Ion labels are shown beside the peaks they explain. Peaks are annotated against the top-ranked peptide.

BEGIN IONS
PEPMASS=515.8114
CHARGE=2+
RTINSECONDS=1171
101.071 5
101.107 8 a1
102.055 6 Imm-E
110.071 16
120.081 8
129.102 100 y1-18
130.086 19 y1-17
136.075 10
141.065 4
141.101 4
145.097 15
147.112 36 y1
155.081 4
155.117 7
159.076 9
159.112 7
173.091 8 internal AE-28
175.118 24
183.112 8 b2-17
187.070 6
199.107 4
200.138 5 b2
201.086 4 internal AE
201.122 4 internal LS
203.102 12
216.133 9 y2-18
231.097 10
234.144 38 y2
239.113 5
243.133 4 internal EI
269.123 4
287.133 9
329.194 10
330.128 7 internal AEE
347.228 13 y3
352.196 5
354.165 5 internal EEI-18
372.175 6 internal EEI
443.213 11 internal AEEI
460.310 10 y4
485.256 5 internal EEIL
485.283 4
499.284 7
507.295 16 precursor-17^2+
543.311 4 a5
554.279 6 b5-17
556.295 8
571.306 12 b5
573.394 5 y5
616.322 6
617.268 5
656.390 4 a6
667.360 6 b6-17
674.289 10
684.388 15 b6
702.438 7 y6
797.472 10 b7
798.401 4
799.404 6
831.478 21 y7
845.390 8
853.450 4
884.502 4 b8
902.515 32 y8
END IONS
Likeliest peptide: KAEEILLSK (prob. 99%)
Elemental formula: C46H83N11O15; Monoisotopic mass: 1029.6070 Da; Precursor mass error: +1.2 ppm; Matched intensity: 65%; Bonds covered: 8 of 8; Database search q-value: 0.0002; Precursor neutral mass: 1029.608 Da; Order not fixed by the main ion series: none

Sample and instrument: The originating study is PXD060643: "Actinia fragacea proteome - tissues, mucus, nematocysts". Source species: Actinia fragacea. Experimental condition: extract: SDT buffer protein extract, trypsin digest. Protease: trypsin. Spectrometer: Q Exactive HF.